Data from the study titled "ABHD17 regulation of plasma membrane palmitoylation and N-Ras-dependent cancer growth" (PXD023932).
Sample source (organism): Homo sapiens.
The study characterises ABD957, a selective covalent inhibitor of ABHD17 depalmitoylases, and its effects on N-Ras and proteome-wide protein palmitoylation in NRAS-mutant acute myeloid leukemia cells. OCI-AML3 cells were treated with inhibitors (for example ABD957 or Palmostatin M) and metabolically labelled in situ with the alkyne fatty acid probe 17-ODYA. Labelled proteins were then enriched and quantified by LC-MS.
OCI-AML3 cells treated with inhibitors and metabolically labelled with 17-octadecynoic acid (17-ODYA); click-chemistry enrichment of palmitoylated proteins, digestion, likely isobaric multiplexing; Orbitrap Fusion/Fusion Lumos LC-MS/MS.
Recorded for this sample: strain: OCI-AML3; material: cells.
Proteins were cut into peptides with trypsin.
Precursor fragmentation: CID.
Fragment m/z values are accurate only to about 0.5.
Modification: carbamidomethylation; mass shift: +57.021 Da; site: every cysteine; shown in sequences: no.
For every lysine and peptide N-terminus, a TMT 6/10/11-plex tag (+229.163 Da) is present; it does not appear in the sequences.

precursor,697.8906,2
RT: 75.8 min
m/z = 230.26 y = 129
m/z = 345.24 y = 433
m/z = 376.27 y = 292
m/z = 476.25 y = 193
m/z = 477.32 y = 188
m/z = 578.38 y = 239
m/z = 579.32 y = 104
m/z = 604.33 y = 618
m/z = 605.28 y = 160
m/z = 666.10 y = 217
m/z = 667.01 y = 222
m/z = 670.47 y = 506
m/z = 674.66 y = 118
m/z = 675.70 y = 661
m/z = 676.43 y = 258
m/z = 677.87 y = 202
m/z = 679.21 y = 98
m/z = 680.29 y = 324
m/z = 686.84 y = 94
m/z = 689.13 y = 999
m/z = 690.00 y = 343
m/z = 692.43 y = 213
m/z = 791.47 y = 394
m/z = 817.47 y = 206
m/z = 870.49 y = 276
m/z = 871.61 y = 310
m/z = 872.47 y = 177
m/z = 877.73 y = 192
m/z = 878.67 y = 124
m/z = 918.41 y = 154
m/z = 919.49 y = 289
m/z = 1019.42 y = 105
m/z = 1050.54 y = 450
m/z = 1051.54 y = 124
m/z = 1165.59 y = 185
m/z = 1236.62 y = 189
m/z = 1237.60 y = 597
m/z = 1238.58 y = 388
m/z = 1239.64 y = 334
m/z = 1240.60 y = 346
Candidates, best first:
- DMQVNTTK (99%)
Elemental formula: C53[13C]8H105N13[15N]2O19S; Calculated monoisotopic mass: 1393.7641 Da; Precursor mass error: +1.8 ppm; Precursor neutral mass: 1393.767 Da; Stretches of unproven order: none
Assigned peaks: b1+ = 345.24; y1+ = 376.27; b2+ = 476.25; y2+ = 477.32; y3+ = 578.38; y3+ M+1 = 579.32; b3+ = 604.33; b3+ M+1 = 605.28; p-H2O++ = 689.13; y4+ = 692.43; y5+ = 791.47; b5+ = 817.47; b6+ = 918.41; y6+ = 919.49; b7+ = 1019.42; y7+ = 1050.54; y7+ M+1 = 1051.54